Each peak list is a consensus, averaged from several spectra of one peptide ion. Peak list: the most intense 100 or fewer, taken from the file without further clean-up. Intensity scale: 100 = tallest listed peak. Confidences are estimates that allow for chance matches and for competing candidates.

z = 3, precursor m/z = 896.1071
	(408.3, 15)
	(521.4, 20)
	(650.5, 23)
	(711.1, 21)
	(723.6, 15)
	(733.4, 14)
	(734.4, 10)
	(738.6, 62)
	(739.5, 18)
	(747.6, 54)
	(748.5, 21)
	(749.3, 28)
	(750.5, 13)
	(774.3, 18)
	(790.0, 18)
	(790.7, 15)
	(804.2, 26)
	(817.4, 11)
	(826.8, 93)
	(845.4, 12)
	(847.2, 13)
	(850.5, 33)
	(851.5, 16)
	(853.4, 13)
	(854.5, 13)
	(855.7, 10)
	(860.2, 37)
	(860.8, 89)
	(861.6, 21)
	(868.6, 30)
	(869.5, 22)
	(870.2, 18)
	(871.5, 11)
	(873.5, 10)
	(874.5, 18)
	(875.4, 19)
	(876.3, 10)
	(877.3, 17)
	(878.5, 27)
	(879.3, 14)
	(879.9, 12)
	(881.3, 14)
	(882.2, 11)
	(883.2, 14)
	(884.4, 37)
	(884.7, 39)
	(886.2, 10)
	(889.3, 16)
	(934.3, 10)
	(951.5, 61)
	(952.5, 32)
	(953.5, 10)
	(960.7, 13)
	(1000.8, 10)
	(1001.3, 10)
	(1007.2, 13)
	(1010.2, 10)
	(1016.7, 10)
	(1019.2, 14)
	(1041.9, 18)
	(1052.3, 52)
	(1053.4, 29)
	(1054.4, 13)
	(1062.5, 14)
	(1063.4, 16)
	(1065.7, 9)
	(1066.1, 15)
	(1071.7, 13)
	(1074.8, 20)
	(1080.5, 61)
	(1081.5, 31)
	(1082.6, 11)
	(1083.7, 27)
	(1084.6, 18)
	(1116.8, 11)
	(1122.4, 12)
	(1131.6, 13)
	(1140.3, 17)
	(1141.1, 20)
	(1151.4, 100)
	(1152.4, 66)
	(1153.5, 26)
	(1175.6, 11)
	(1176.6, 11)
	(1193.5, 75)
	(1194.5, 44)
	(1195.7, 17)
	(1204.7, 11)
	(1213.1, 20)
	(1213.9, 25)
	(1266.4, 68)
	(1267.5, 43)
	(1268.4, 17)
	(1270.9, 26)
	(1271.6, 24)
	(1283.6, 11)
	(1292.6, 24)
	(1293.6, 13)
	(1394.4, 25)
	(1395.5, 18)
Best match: C[Pyro-carbamidomethyl]YPDRVDYVDKVLETTVEIFNK
How sure: 0.99
Mods: cyclised carbamidomethylation on C1
Theoretical neutral mass: 2685.2996 Da
Matched intensity: 41%
Order not shown by the fragments: C1-V6, V17-E18, I19-K22
Annotation:
| m/z | ion |
|---|---|
| 711.1 | y12²⁺ |
| 747.6 | b12²⁺ |
| 749.3 | y6 |
| 774.3 | b6 |
| 850.5 | y7 |
| 851.5 | y7 isotope |
| 868.6 | b14²⁺ |
| 889.3 | b7 |
| 951.5 | y8 |
| 952.5 | y8 isotope |
| 1052.3 | b8 |
| 1053.4 | b8 isotope |
| 1062.5 | y9-H2O |
| 1063.4 | y9-NH3 |
| 1080.5 | y9 |
| 1081.5 | y9 isotope |
| 1083.7 | b18²⁺ |
| 1151.4 | b9 |
| 1152.4 | b9 isotope |
| 1193.5 | y10 |
| 1194.5 | y10 isotope |
| 1266.4 | b10 |
| 1267.5 | b10 isotope |
| 1292.6 | y11 |
| 1293.6 | y11 isotope |

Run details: The sample is from Rattus norvegicus. Fragmentation | CID. Fragments were measured at unit resolution, so match them within 0.5 m/z.